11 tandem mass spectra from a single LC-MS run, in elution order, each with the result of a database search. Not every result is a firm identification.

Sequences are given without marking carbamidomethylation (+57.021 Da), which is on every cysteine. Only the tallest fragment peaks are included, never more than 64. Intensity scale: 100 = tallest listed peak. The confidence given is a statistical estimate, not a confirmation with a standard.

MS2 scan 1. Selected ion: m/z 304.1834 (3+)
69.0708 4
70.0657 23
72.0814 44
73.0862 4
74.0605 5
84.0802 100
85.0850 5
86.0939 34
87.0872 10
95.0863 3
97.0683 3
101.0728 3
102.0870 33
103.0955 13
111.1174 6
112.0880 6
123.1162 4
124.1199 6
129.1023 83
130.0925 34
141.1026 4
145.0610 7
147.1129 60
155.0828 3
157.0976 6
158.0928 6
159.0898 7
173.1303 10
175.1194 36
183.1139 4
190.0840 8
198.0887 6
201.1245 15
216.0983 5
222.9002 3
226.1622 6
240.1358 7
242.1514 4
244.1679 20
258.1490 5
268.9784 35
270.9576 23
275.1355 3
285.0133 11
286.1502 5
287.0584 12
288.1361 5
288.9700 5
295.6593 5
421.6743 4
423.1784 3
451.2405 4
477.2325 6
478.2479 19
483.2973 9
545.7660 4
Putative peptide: VEAKPAAPK
Probability: 0.75
Fragment ions:
69.0708 4 ?
70.0657 23 imm. P
72.0814 44 imm. V
73.0862 4 imm. V isotope
74.0605 5 y1^2+
84.0802 100 imm. K-NH3
85.0850 5 imm. K-NH3 isotope
86.0939 34 ?
87.0872 10 ?
95.0863 3 ?
97.0683 3 ?
101.0728 3 ?
102.0870 33 ?
103.0955 13 ?
111.1174 6 ?
112.0880 6 ?
123.1162 4 ?
124.1199 6 ?
129.1023 83 y1-H2O
130.0925 34 ?
141.1026 4 ?
145.0610 7 ?
147.1129 60 y1
155.0828 3 ?
157.0976 6 ?
158.0928 6 ?
159.0898 7 ?
173.1303 10 ?
175.1194 36 ?
183.1139 4 ?
190.0840 8 ?
198.0887 6 ?
201.1245 15 a2
216.0983 5 ?
222.9002 3 ?
226.1622 6 ?
240.1358 7 internal-PAA
242.1514 4 y5^2+
244.1679 20 y2
258.1490 5 ?
268.9784 35 ?
270.9576 23 ?
275.1355 3 ?
285.0133 11 ?
286.1502 5 ?
287.0584 12 ?
288.1361 5 ?
288.9700 5 ?
295.6593 5 ?
421.6743 4 ?
423.1784 3 ?
451.2405 4 ?
477.2325 6 ?
478.2479 19 ?
483.2973 9 y5
545.7660 4 ?

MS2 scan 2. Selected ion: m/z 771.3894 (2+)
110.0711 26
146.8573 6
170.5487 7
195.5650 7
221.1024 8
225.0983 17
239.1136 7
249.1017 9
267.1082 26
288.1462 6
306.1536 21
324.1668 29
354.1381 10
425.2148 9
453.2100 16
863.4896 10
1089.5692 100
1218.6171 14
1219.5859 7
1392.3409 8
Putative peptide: VSHEPEQVYQVAR
Probability: 0.90
Molecular formula: C67H104N20O22; Error: +0.5 ppm; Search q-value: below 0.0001; Source protein: Ergothioneine transporter EgtUBC (egtUBC, A0A0H2ZQB9)
Fragment ions:
110.0711 26 imm. H
146.8573 6 ?
170.5487 7 ?
195.5650 7 ?
221.1024 8 ?
225.0983 17 internal-SH
239.1136 7 internal-HE-CO
249.1017 9 ?
267.1082 26 internal-HE
288.1462 6 ?
306.1536 21 b3-H2O
324.1668 29 b3
354.1381 10 ?
425.2148 9 a4
453.2100 16 b4
863.4896 10 ?
1089.5692 100 y9
1218.6171 14 y10
1219.5859 7 ?
1392.3409 8 ?

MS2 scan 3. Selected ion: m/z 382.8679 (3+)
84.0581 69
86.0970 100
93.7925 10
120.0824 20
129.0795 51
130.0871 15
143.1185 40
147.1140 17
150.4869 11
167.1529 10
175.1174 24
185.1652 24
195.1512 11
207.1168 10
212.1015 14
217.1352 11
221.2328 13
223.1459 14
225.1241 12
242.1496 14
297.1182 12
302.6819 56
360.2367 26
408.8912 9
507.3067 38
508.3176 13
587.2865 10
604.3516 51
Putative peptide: EQGIDPFGKR
Probability: 0.90
Molecular formula: C50H79N15O16; Error: -0.9 ppm; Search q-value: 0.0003; Source protein: Lysine--tRNA ligase (lysS, Q04LI2)
Fragment ions:
84.0581 69 ?
86.0970 100 imm. L/I
93.7925 10 ?
120.0824 20 imm. F
129.0795 51 ?
130.0871 15 ?
143.1185 40 ?
147.1140 17 ?
150.4869 11 ?
167.1529 10 ?
175.1174 24 y1
185.1652 24 ?
195.1512 11 ?
207.1168 10 ?
212.1015 14 ?
217.1352 11 ?
221.2328 13 ?
223.1459 14 ?
225.1241 12 ?
242.1496 14 ?
297.1182 12 b3-H2O
302.6819 56 y5^2+
360.2367 26 y3
408.8912 9 ?
507.3067 38 y4
508.3176 13 ?
587.2865 10 ?
604.3516 51 y5

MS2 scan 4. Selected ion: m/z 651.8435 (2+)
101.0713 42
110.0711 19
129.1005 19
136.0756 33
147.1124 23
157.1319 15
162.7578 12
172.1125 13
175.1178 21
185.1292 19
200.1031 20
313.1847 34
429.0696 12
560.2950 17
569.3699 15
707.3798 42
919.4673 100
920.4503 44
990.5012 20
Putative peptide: LAQAPDFSQVAR
Probability: 0.90
Molecular formula: C57H91N17O18; Error: -0.3 ppm; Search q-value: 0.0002; Source protein: 3'-5' exonuclease DinG (dinG, A0A0H2ZQF3)
Fragment ions:
101.0713 42 imm. Q
110.0711 19 ?
129.1005 19 ?
136.0756 33 ?
147.1124 23 ?
157.1319 15 a2
162.7578 12 ?
172.1125 13 ?
175.1178 21 y1
185.1292 19 b2
200.1031 20 internal-AQ
313.1847 34 b3
429.0696 12 ?
560.2950 17 ?
569.3699 15 ?
707.3798 42 y6
919.4673 100 y8
920.4503 44 ?
990.5012 20 y9

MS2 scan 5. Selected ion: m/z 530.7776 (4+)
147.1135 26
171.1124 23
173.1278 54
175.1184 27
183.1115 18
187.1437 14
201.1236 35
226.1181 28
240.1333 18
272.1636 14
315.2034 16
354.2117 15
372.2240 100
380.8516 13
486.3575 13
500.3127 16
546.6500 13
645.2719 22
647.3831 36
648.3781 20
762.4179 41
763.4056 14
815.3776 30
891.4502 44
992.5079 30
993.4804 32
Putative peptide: VTGLADKQSDLTEDFKGPAK
Probability: 0.90
Molecular formula: C92H150N24O33; Error: +0.7 ppm; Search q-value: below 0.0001; Source protein: Glycine--tRNA ligase beta subunit (glyS, Q97PW6)
Fragment ions:
147.1135 26 y1
171.1124 23 internal-GL
173.1278 54 a2
175.1184 27 ?
183.1115 18 b2-H2O
187.1437 14 ?
201.1236 35 b2
226.1181 28 internal-GPA
240.1333 18 b3-H2O
272.1636 14 ?
315.2034 16 y3
354.2117 15 y4-H2O
372.2240 100 y4
380.8516 13 ?
486.3575 13 ?
500.3127 16 y5
546.6500 13 ?
645.2719 22 ?
647.3831 36 y6
648.3781 20 ?
762.4179 41 y7
763.4056 14 ?
815.3776 30 ?
891.4502 44 y8
992.5079 30 y9
993.4804 32 ?

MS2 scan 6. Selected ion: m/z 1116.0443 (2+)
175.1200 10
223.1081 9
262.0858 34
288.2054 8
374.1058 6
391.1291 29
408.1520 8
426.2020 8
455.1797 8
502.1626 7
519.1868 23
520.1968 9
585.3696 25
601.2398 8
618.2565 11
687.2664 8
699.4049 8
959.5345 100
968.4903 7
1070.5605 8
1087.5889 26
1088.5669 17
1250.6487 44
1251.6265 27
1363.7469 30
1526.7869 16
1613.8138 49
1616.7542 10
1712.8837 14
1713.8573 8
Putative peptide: M[Oxidation]NEQVSYLYQPYNPSILR
Probability: 0.99
Molecular formula: C100H151N25O31S; Error: +0.5 ppm; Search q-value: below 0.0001; Source protein: Phosphoenolpyruvate-protein phosphotransferase (ptsI, A0A0H2ZMY1)
Fragment ions:
175.1200 10 y1
223.1081 9 ?
262.0858 34 b2
288.2054 8 y2
374.1058 6 b3-NH3
391.1291 29 b3
408.1520 8 ?
426.2020 8 ?
455.1797 8 ?
502.1626 7 b4-NH3
519.1868 23 b4
520.1968 9 ?
585.3696 25 y5
601.2398 8 b5-NH3
618.2565 11 b5
687.2664 8 b6-H2O
699.4049 8 y6
959.5345 100 y8
968.4903 7 ?
1070.5605 8 y9-NH3
1087.5889 26 y9
1088.5669 17 ?
1250.6487 44 y10
1251.6265 27 ?
1363.7469 30 y11
1526.7869 16 y12
1613.8138 49 y13
1616.7542 10 ?
1712.8837 14 y14
1713.8573 8 ?

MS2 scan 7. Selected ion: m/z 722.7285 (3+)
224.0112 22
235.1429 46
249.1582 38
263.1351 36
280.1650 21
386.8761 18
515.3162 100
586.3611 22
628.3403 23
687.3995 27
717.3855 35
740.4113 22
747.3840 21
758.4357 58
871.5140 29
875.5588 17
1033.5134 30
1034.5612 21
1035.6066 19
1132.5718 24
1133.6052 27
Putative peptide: YVEIKDGDLVYIATAPSIAK
Probability: 0.90
Molecular formula: C100H160N22O31; Error: +0.8 ppm; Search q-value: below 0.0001
Fragment ions:
224.0112 22 ?
235.1429 46 a2
249.1582 38 y5-H2O^2+
263.1351 36 b2
280.1650 21 ?
386.8761 18 ?
515.3162 100 y5
586.3611 22 y6
628.3403 23 ?
687.3995 27 y7
717.3855 35 ?
740.4113 22 y8-H2O
747.3840 21 ?
758.4357 58 y8
871.5140 29 y9
875.5588 17 ?
1033.5134 30 b9
1034.5612 21 y10
1035.6066 19 ?
1132.5718 24 b10
1133.6052 27 ?

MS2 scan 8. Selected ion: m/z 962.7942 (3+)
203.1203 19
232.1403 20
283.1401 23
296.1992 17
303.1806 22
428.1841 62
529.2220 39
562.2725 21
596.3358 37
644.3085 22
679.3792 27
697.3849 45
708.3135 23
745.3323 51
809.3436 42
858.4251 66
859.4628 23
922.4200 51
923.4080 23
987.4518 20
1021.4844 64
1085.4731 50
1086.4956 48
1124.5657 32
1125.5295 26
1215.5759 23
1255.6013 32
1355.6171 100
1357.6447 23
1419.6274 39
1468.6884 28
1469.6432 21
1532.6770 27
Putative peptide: DGKPVVTPSQDMVLGNYYLTM[Oxidation]EEAGR
Probability: 0.90
Molecular formula: C124H196N32O43S2; Error: +1.1 ppm; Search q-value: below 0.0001; Source protein: DNA-directed RNA polymerase subunit beta' (rpoC, Q04IK7)
Fragment ions:
203.1203 19 ?
232.1403 20 y2
283.1401 23 b3-H2O
296.1992 17 ?
303.1806 22 y3
428.1841 62 ?
529.2220 39 ?
562.2725 21 ?
596.3358 37 b6
644.3085 22 ?
679.3792 27 b7-H2O
697.3849 45 b7
708.3135 23 ?
745.3323 51 ?
809.3436 42 y7
858.4251 66 y8-CH4SO
859.4628 23 ?
922.4200 51 y8
923.4080 23 ?
987.4518 20 ?
1021.4844 64 y9-CH4SO
1085.4731 50 y9
1086.4956 48 y19-H2O^2+
1124.5657 32 b11
1125.5295 26 ?
1215.5759 23 ?
1255.6013 32 b12
1355.6171 100 y12-CH4SO
1357.6447 23 y24^2+
1419.6274 39 y12
1468.6884 28 ?
1469.6432 21 ?
1532.6770 27 y13

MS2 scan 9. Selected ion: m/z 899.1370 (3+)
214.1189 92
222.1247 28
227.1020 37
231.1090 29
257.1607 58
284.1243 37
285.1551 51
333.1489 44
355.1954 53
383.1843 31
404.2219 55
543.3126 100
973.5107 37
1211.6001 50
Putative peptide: GVGAFPEGVSQTQLITHSTLEGPIEK
Probability: 0.60
Fragment ions:
214.1189 92 b3
222.1247 28 ?
227.1020 37 ?
231.1090 29 ?
257.1607 58 a4
284.1243 37 internal-PEG
285.1551 51 b4
333.1489 44 ?
355.1954 53 ?
383.1843 31 ?
404.2219 55 ?
543.3126 100 y5
973.5107 37 y9
1211.6001 50 ?

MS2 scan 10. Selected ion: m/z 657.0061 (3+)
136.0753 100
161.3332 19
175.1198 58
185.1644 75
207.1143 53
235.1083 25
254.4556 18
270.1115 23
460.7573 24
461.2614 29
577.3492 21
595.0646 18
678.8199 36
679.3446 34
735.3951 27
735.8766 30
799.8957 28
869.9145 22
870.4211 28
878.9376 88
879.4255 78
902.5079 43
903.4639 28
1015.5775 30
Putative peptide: VLGTELSYADVEDVFRR
Probability: 0.90
Molecular formula: C87H137N23O29; Error: +0.6 ppm; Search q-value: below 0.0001; Source protein: Phenylalanine--tRNA ligase beta subunit (pheT, Q97S34)
Fragment ions:
136.0753 100 imm. Y
161.3332 19 ?
175.1198 58 y1
185.1644 75 a2
207.1143 53 internal-YA-CO
235.1083 25 internal-YA
254.4556 18 ?
270.1115 23 ?
460.7573 24 y7^2+
461.2614 29 y3-NH3
577.3492 21 y4
595.0646 18 ?
678.8199 36 y11^2+
679.3446 34 ?
735.3951 27 ?
735.8766 30 ?
799.8957 28 y13^2+
869.9145 22 y15-H2O^2+
870.4211 28 y15-NH3^2+
878.9376 88 y15^2+
879.4255 78 ?
902.5079 43 ?
903.4639 28 y7-NH3
1015.5775 30 ?

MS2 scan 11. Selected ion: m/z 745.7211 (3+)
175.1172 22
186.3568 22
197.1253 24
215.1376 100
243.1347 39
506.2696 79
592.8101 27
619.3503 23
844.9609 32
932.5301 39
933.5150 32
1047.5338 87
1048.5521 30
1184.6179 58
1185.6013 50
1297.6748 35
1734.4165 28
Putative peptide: ELAYAGFSVLHDEALLPAYR
Probability: 0.90
Molecular formula: C104H155N25O30; Error: +1.9 ppm; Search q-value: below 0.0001; Source protein: Aspartokinase (SPD_0377, A0A0H2ZN74)
Fragment ions:
175.1172 22 y1
186.3568 22 ?
197.1253 24 ?
215.1376 100 a2
243.1347 39 b2
506.2696 79 y4
592.8101 27 y10^2+
619.3503 23 y5
844.9609 32 ?
932.5301 39 y8
933.5150 32 ?
1047.5338 87 y9
1048.5521 30 ?
1184.6179 58 y10
1185.6013 50 ?
1297.6748 35 y11
1734.4165 28 ?

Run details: Organisms in this study: Streptococcus pneumoniae TIGR4 and Streptococcus pneumoniae D39. Experimental condition: strain: TIGR4; genotype: wild type; material: cell lysate; extract: size-exclusion fractions 4-5, >10 kDa, SDS-PAGE band. Digestion enzyme: trypsin. Tandem mass spectra were obtained on Q Exactive HF.